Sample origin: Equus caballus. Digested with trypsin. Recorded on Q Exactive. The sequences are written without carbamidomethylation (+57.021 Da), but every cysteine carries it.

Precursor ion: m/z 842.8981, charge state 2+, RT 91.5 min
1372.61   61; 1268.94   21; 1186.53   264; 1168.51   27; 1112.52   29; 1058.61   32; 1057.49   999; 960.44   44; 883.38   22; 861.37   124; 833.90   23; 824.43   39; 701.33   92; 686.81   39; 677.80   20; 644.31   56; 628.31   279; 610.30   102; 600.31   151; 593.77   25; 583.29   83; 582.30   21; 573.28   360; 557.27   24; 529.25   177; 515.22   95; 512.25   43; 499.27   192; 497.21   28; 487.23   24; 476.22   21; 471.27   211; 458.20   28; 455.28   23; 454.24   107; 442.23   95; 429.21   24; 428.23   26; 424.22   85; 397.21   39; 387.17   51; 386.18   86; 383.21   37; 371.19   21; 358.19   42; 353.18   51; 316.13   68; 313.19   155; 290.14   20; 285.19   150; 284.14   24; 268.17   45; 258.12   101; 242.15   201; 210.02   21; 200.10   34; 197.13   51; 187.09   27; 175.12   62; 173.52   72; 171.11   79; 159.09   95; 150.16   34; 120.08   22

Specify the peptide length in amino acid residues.
The peptide has 15 residues.

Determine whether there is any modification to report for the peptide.
No, there is none to report.

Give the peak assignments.
1057.49	y9
573.28	y4
628.31	b6
1186.53	y10
471.27	a5
242.15	b3
499.27	b5
529.25	y9^2
313.19	b4
600.31	a6
285.19	a4
861.37	y7
610.30	b6-H2O
258.12	internal AW
159.09	immonium W
701.33	y6
386.18	internal GAAW
171.11	b2
316.13	internal WE
175.12	y1
1372.61	y11
644.31	y5
387.17	internal AWE
197.13	internal PV
960.44	y8
512.25	internal WEPV
686.81	y11^2
824.43	b8
200.10	internal GAA
1112.52	b11
458.20	internal AAWE
1168.51	y10-H2O
593.77	y10^2
284.14	internal PW
833.90	prec-H2O^2
476.22	y3
677.80	y11-H2O^2
290.14	y2

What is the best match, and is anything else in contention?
{"LGAAWEPVCGAPWDR": "99%"}